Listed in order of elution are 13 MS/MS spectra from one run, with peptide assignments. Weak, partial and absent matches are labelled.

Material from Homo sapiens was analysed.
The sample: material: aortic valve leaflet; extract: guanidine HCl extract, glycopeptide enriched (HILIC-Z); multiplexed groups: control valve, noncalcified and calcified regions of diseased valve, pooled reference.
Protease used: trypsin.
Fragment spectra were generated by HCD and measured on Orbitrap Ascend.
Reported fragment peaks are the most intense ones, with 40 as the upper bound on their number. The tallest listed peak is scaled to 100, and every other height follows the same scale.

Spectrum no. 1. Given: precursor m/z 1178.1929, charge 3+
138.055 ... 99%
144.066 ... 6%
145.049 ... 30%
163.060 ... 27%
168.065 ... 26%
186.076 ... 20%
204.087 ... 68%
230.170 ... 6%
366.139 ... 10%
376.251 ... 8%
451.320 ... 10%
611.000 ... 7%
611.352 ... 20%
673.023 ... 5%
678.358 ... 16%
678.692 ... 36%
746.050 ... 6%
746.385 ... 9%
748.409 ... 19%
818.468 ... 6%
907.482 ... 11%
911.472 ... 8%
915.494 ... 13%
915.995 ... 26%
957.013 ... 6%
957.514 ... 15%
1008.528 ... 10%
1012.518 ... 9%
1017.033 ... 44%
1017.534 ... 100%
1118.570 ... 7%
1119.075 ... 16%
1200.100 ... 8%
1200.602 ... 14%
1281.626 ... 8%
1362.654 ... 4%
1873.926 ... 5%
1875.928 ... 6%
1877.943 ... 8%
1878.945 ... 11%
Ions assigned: 451.320 -> y1; 611.352 -> y2; 748.409 -> y3; 911.472 -> y4; 1012.518 -> y5; 376.251 -> b1; 818.468 -> b5; 1362.654 -> b9-NH3; 138.055 -> HexNAc fragment; 144.066 -> HexNAc fragment; 168.065 -> HexNAc-2H2O; 186.076 -> HexNAc-H2O; 204.087 -> HexNAc; 366.139 -> HexHexNAc; 678.358 -> Y1+++; 746.050 -> Y2+++; 915.494 -> Y0++; 1017.033 -> Y1++; 1118.570 -> Y2++; 678.692 -> Y1+++ isotope; 746.385 -> Y2+++ isotope; 915.995 -> Y0++ isotope; 1017.534 -> Y1++ isotope; 1119.075 -> Y2++ isotope
Proposed sequence: [+304.2071]-ASQN[+1702.5813]ITYHC[+57.0215]K[+304.2071] [90%]
Modifications: a TMTpro tag on the N-terminus, an N-glycan of composition HexNAc2Hex8 on N4, carbamidomethylation on C9 and a TMTpro tag on K10; Theoretical neutral mass: 3531.5564 Da; Explained intensity: 77%; Measured neutral mass: 3531.557 Da; Stretches of unproven order: S2-I5

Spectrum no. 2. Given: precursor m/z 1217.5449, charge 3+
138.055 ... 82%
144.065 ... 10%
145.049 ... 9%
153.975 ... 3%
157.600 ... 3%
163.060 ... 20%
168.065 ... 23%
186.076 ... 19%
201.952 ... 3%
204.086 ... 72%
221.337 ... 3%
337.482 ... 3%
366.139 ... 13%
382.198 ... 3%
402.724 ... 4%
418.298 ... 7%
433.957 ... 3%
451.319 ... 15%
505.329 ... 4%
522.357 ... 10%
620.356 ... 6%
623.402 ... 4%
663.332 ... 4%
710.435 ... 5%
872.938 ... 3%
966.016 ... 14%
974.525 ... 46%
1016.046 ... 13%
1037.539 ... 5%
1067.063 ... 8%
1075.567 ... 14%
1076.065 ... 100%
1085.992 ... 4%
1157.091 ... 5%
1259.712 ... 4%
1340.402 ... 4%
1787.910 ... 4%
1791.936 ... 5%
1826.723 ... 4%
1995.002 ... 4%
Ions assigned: 451.319 -> y1; 522.357 -> y2; 623.402 -> y3; 710.435 -> y4; 418.298 -> b1; 505.329 -> b2; 620.356 -> b3; 1037.539 -> b7; 138.055 -> HexNAc fragment; 144.065 -> HexNAc fragment; 168.065 -> HexNAc-2H2O; 186.076 -> HexNAc-H2O; 204.086 -> HexNAc; 366.139 -> HexHexNAc; 974.525 -> Y0++; 1076.065 -> Y1++
Proposed sequence: [+304.2071]-LSDTTSQSN[+1702.5813]STAK[+304.2071] [90%]
Modifications: a TMTpro tag on the N-terminus, an N-glycan of composition HexNAc2Hex8 on N9 and a TMTpro tag on K13; Theoretical neutral mass: 3649.6219 Da; Explained intensity: 74%; Measured neutral mass: 3649.613 Da; Stretches of unproven order: T4-Q7, S8-N9

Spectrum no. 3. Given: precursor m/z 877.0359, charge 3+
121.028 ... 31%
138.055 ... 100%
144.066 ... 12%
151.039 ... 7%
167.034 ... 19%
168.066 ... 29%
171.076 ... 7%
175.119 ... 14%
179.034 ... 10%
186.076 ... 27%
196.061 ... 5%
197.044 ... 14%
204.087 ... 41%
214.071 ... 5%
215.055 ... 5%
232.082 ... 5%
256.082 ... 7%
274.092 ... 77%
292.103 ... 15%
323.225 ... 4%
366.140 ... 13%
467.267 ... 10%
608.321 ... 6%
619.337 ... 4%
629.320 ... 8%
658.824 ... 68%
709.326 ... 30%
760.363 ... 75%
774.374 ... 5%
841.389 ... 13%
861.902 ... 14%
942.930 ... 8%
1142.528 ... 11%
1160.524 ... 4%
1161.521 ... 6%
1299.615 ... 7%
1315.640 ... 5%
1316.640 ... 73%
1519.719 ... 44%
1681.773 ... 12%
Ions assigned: none made
Proposed sequence: unidentified
Measured neutral mass: 2628.086 Da

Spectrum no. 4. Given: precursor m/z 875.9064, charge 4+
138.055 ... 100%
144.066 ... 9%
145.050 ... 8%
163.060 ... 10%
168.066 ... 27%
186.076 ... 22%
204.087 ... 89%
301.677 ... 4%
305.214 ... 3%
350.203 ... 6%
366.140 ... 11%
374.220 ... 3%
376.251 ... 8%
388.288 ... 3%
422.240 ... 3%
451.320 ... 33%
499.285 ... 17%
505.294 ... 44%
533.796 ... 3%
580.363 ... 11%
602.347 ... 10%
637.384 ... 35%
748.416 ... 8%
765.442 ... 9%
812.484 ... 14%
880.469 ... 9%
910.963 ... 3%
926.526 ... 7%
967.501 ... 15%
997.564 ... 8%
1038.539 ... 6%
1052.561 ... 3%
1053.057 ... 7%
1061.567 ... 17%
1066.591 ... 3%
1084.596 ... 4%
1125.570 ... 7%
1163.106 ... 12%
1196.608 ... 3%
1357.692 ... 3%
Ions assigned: 451.320 -> y1; 580.363 -> y2; 637.384 -> y3; 765.442 -> y4; 880.469 -> y5; 967.501 -> y6; 1038.539 -> y7; 1125.570 -> y8; 1196.608 -> y9; 376.251 -> b1; 505.294 -> b2; 602.347 -> b3; 812.484 -> b5; 926.526 -> b6; 997.564 -> b7; 1084.596 -> b8; 1357.692 -> b11; 748.416 -> y4-NH3; 374.220 -> y4-H2O++; 1066.591 -> b8-H2O; 138.055 -> HexNAc fragment; 144.066 -> HexNAc fragment; 168.066 -> HexNAc-2H2O; 186.076 -> HexNAc-H2O; 204.087 -> HexNAc; 366.140 -> HexHexNAc; 1061.567 -> Y0++; 1163.106 -> Y1++; 422.240 -> PPLN internal; 305.214 -> cleaved tag
Proposed sequence: [+304.2071]-AEPPLN[+1378.4757]ASASDQGEK[+304.2071] [90%]
Modifications: a TMTpro tag on the N-terminus, an N-glycan of composition HexNAc2Hex6 on N6 and a TMTpro tag on K15; Theoretical neutral mass: 3499.5956 Da; Explained intensity: 89%; Measured neutral mass: 3499.596 Da; Stretches of unproven order: P4-L5

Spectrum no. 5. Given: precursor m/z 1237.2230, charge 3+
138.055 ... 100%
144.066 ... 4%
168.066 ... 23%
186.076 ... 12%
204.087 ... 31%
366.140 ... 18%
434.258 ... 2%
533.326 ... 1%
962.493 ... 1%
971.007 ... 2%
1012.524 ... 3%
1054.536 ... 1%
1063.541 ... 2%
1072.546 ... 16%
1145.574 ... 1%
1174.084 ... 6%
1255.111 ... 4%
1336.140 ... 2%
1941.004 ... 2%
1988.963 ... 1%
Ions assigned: none made
Proposed sequence: no confident match
Measured neutral mass: 3708.647 Da

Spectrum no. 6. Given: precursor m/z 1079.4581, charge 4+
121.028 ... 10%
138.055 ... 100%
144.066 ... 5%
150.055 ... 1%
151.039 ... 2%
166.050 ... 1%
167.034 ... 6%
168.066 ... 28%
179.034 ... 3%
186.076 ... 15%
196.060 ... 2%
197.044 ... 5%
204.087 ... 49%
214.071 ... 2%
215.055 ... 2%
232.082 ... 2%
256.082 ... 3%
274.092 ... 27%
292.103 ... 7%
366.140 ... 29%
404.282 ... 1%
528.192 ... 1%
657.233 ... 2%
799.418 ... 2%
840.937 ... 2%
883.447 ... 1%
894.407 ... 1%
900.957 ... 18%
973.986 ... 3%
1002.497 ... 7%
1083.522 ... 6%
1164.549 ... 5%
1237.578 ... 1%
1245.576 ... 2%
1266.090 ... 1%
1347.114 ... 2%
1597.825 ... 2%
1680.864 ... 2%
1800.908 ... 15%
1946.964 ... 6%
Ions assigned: none made
Proposed sequence: unassigned
Measured neutral mass: 4313.803 Da

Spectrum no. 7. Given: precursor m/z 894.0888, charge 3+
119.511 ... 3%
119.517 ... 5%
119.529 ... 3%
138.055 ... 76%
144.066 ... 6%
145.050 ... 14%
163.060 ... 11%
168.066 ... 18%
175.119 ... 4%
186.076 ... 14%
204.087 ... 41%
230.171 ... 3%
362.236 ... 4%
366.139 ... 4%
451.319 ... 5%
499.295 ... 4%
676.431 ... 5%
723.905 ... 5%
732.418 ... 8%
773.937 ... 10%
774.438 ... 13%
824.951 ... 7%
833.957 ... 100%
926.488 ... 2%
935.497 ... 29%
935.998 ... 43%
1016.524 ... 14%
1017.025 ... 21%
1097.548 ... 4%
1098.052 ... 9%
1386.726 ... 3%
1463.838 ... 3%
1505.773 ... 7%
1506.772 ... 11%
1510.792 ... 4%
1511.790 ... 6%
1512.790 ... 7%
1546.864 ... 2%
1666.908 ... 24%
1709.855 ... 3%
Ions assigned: 175.119 -> y1; 362.236 -> b1; 499.295 -> b2; 138.055 -> HexNAc fragment; 144.066 -> HexNAc fragment; 168.066 -> HexNAc-2H2O; 186.076 -> HexNAc-H2O; 204.087 -> HexNAc; 366.139 -> HexHexNAc; 732.418 -> Y0++; 833.957 -> Y1++; 935.497 -> Y2++; 1016.524 -> Y3++; 1097.548 -> Y4++; 1463.838 -> Y0; 1666.908 -> Y1; 935.998 -> Y2++ isotope; 1017.025 -> Y3++ isotope; 1098.052 -> Y4++ isotope
Proposed sequence: [+304.2071]-GHTLTLN[+1216.4229]FTR [90%]
Modifications: a TMTpro tag on the N-terminus and an N-glycan of composition HexNAc2Hex5 on N7; Theoretical neutral mass: 2679.2446 Da; Explained intensity: 77%; Measured neutral mass: 2679.245 Da; Stretches of unproven order: T3-T9

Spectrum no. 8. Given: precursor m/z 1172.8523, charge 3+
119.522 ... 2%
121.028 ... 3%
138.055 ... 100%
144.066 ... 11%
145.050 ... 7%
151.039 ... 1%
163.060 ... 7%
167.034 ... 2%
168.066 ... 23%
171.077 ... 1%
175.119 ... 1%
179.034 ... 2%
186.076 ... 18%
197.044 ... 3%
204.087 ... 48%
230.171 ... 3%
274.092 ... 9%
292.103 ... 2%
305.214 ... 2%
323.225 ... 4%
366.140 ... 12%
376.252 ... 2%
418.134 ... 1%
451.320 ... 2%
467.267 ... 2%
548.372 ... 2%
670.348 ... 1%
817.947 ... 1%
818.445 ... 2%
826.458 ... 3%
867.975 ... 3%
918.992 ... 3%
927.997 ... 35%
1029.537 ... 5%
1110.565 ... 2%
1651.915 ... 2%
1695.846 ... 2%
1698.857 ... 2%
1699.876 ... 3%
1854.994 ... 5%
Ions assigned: none made
Proposed sequence: unknown
Measured neutral mass: 3515.535 Da

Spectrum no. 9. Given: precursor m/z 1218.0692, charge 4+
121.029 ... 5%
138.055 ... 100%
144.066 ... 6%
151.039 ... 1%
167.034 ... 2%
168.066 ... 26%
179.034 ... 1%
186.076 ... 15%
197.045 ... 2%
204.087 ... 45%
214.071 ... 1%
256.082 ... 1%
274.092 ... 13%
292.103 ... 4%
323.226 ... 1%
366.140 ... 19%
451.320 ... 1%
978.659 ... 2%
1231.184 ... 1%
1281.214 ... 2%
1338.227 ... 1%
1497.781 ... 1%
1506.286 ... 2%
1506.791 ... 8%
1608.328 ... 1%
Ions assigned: none made
Proposed sequence: unknown
Measured neutral mass: 4868.248 Da

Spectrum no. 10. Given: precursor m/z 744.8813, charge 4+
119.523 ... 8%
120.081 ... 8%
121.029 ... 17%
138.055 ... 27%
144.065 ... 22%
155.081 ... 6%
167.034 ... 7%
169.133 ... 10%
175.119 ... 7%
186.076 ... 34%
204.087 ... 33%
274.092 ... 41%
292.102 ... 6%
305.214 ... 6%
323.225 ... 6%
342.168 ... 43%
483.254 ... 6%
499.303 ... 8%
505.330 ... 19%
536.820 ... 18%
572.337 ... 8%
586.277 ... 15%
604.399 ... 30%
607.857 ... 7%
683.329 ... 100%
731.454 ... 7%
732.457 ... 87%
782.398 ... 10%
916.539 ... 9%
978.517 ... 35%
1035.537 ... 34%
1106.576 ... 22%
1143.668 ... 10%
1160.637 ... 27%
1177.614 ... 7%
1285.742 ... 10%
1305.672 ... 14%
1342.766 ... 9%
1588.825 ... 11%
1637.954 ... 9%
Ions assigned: 175.119 -> y1; 586.277 -> y5; 683.329 -> y6; 342.168 -> y6++; 782.398 -> y7; 978.517 -> y9; 1035.537 -> y10; 1106.576 -> y11; 1177.614 -> y12; 1305.672 -> y14; 1588.825 -> y17; 505.330 -> b2; 604.399 -> b3; 732.457 -> b4; 916.539 -> b6; 1143.668 -> b9; 1285.742 -> b11; 1342.766 -> b12; 1637.954 -> b15; 138.055 -> HexNAc fragment; 144.065 -> HexNAc fragment; 186.076 -> HexNAc-H2O; 204.087 -> HexNAc; 274.092 -> NeuAc-H2O; 292.102 -> NeuAc; 1160.637 -> Y0++; 155.081 -> GP internal; 483.254 -> PSVGAA internal; 305.214 -> cleaved tag
Proposed sequence: [+304.2071]-TVVQPSVGAAAGPVVPPC[+57.0215]PGR with O-linked sugar of composition HexNAc1Hex1NeuAc1 (+656.228 Da) (unlocalised) [90%]
Measured neutral mass: 2975.496 Da

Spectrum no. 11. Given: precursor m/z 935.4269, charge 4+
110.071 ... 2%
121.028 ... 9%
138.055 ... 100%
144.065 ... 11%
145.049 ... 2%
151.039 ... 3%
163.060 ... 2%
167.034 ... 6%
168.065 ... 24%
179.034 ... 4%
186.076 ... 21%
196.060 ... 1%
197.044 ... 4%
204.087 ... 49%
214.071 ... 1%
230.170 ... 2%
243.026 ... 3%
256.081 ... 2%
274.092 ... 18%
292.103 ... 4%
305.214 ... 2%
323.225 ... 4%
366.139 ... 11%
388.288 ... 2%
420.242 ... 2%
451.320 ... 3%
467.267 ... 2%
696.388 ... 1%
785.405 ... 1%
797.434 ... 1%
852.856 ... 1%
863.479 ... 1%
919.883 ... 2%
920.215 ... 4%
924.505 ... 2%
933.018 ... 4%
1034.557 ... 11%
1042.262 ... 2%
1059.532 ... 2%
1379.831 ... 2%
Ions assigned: 451.320 -> y1; 420.242 -> b1; 696.388 -> b3; 797.434 -> b4; 1059.532 -> b6; 138.055 -> HexNAc fragment; 144.065 -> HexNAc fragment; 168.065 -> HexNAc-2H2O; 186.076 -> HexNAc-H2O; 204.087 -> HexNAc; 274.092 -> NeuAc-H2O; 292.103 -> NeuAc; 366.139 -> HexHexNAc; 933.018 -> Y0++; 1034.557 -> Y1++; 305.214 -> cleaved tag
Proposed sequence: [+304.2071]-DIYTFDGALN[+1872.6505]K[+304.2071] with an M+1 precursor [90%]
Modifications: a TMTpro tag on the N-terminus, an N-glycan of composition HexNAc3Hex6NeuAc1 on N10 and a TMTpro tag on K11; Theoretical neutral mass: 3736.6732 Da; Explained intensity: 81%; Measured neutral mass: 3737.678 Da (M+1 peak); Stretches of unproven order: I2-Y3, F5-D6, G7-N10

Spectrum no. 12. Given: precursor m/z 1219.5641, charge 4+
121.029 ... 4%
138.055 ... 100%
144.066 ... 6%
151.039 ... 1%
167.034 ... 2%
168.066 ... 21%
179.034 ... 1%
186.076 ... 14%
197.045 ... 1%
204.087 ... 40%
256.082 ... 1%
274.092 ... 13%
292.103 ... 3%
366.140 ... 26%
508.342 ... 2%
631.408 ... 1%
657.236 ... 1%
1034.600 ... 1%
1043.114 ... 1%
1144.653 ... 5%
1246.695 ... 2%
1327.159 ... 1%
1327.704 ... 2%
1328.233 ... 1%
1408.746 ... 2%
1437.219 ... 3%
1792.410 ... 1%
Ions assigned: none made
Proposed sequence: unassigned
Measured neutral mass: 4874.227 Da

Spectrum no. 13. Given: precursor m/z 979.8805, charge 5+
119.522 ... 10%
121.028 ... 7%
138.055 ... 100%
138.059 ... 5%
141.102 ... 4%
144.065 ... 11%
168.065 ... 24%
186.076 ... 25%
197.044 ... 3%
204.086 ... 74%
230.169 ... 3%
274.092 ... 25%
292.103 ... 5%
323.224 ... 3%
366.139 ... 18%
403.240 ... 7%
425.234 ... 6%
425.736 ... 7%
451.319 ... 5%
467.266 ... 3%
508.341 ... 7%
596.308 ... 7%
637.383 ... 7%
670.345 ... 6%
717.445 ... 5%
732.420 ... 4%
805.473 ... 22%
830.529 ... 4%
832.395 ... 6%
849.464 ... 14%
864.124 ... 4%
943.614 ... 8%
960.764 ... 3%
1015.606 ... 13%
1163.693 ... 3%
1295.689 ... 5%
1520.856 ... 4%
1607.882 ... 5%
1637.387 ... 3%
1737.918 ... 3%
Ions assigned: none made
Proposed sequence: unassigned
Measured neutral mass: 4894.366 Da